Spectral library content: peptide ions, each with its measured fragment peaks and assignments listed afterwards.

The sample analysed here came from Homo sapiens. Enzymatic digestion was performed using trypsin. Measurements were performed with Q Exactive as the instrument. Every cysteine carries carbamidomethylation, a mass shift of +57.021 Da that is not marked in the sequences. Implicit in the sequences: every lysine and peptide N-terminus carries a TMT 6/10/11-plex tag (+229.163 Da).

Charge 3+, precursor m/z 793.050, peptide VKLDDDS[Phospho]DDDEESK
<peaks>
110.071:9
120.080:4
136.075:9
159.132:5
175.118:9
175.156:9
176.159:10
188.159:12
230.169:100 [tag ion]
241.139:7
248.180:5
301.243:11 [a(1)]
313.243:4
329.237:16 [b(1)]
329.753:7
343.751:7 [b(2)++]
376.275:36 [y(1)]
450.198:4
453.277:7
457.805:30 [b(4)++]
463.306:23 [y(2)]
466.322:5
481.272:13
515.318:18 [b(5)++]
529.369:4
536.843:5
544.364:6
546.344:4
572.834:16 [b(6)++]
574.338:7 [y(3)-H2O]
585.360:4
592.348:18 [y(3)]
602.371:17
663.286:5
664.855:11 [b(8)-H3PO4++]
673.861:4
694.896:15
703.377:4 [y(4)-H2O]
721.388:18 [y(4)]
722.369:7 [b(9)-H3PO4++]
731.373:5
743.929:18
752.934:17
754.716:4
756.480:5
757.480:9
760.382:15 [p-H3PO4+++]
766.391:6
779.883:9 [b(10)-H3PO4++]
802.448:8
836.419:9 [y(5)]
872.500:4
885.486:10
914.612:4 [b(4)]
951.443:6 [y(6)]
987.532:5
1029.630:6 [b(5)]
1052.504:5
1061.011:6
1061.505:14
1135.488:4 [y(8)-H3PO4]
1250.516:8 [y(9)-H3PO4]
1328.716:4 [b(8)-H3PO4]
1365.541:4 [y(10)-H3PO4]
</peaks>
Probability: 99%

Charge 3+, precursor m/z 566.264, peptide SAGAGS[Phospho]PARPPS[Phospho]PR
<peaks>
112.087:17 [immonium R-NH3]
113.070:4
115.086:7
139.086:5
140.081:4
158.092:7 [y(1)-NH3]
167.081:7
175.119:39 [y(1)]
196.108:11
230.170:18 [tag ion]
254.161:6 [y(2)-H2O]
255.145:7 [y(2)-NH3]
264.134:5
268.153:6 [y(5)-H3PO4++]
272.171:66 [y(2)]
289.206:4 [a(1)]
308.171:5
317.201:10 [b(1)]
325.198:6 [internal PAR]
341.192:12 [y(3)-H3PO4]
347.197:4
356.202:36
360.244:4 [a(2)]
370.200:7
388.238:10 [b(2)]
421.735:5
430.247:20 [y(8)-H3PO4++]
433.575:8
438.245:9 [y(4)-H3PO4]
445.260:22 [b(3)]
469.771:4
473.256:6
475.259:5
483.769:23 [b(9)-H3PO4++]
488.302:9 [a(4)]
495.270:4
500.611:4
500.945:100
505.287:18
506.948:33
516.297:25 [b(4)]
518.271:4
532.297:6 [b(10)-H3PO4++]
535.298:24 [y(5)-H3PO4]
553.309:4
557.300:4
573.318:13 [b(5)]
588.326:7
592.817:5
615.331:23
624.337:16
636.335:4
642.340:28 [b(6)-H3PO4]
660.348:9
671.851:9
672.350:25
674.374:6
681.358:6
739.392:4 [b(7)-H3PO4]
745.406:12
810.429:6 [b(8)-H3PO4]
827.457:8
949.500:5
968.506:4
</peaks>
Probability: 99%